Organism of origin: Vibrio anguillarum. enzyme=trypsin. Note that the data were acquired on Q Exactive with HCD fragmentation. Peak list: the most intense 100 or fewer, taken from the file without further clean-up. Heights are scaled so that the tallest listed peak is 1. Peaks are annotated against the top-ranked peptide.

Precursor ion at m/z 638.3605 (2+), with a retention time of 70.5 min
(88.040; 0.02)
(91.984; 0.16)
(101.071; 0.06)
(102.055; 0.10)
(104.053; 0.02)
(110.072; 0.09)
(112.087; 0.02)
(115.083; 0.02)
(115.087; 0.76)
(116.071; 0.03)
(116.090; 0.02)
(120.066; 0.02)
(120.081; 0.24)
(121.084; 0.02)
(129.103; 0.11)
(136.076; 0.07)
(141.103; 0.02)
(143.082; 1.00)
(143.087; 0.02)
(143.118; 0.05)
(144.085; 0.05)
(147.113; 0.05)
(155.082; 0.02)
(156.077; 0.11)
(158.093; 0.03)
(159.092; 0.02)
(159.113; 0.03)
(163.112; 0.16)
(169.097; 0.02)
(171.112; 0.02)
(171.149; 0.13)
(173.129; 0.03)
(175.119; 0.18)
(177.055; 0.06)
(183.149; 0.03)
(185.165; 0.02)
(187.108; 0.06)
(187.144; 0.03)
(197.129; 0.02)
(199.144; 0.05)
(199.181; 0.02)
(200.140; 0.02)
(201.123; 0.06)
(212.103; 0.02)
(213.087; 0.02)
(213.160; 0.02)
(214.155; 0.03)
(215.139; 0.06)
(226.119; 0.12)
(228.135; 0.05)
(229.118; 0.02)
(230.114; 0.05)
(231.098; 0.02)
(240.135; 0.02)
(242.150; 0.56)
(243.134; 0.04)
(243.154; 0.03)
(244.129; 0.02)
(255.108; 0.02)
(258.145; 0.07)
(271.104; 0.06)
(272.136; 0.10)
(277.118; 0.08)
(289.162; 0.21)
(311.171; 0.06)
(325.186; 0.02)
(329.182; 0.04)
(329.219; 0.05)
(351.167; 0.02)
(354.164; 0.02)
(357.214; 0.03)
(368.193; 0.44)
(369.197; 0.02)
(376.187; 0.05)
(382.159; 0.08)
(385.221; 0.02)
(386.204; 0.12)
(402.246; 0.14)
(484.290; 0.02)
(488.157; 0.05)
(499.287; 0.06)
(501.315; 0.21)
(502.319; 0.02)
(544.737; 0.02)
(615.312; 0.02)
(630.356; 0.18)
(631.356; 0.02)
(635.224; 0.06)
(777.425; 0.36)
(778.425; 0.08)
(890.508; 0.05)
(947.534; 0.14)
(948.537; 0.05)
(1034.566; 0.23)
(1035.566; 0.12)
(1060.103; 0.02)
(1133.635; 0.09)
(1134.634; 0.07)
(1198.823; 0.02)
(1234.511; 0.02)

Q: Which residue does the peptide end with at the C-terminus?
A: Residue: arginine (R).

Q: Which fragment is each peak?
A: 102.055: imm. E, 112.087: imm. R-NH3, 115.087: a1, 116.090: a1 13C, 120.081: imm. F, 121.084: imm. F 13C, 143.082: b1, 143.118: int. GL-CO, 144.085: b1 13C, 158.093: y1-NH3, 159.113: int. VS-CO, 169.097: int. VS-H2O, 171.112: int. GL, 175.119: y1, 185.165: int. VL-CO, 187.108: int. VS, 200.140: int. LN-CO, 201.123: int. EV-CO, 213.160: int. VL, 214.155: a2, 226.119: int. VSG-H2O, 228.135: int. LN, 229.118: int. EV, 240.135: int. SGL-H2O, 242.150: b2, 243.154: b2 13C, 244.129: int. VSG, 258.145: int. SGL, 272.136: y2-NH3, 277.118: int. FE, 289.162: y2, 311.171: b3-H2O, 329.182: b3, 357.214: int. VSGL, 368.193: b4-H2O, 369.197: b4-H2O 13C, 376.187: int. FEV, 385.221: y3-NH3, 386.204: b4, 402.246: y3, 484.290: y4-NH3, 499.287: b5, 501.315: y4, 502.319: y4 13C, 630.356: y5, 631.356: y5 13C, 777.425: y6, 778.425: y6 13C, 890.508: y7, 947.534: y8, 948.537: y8 13C, 1034.566: y9, 1035.566: y9 13C, 1133.635: y10, 1134.634: y10 13C

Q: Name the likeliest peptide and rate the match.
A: (carb)-VVSGLFEVLNR, 0.90

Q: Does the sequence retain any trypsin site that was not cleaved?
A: None.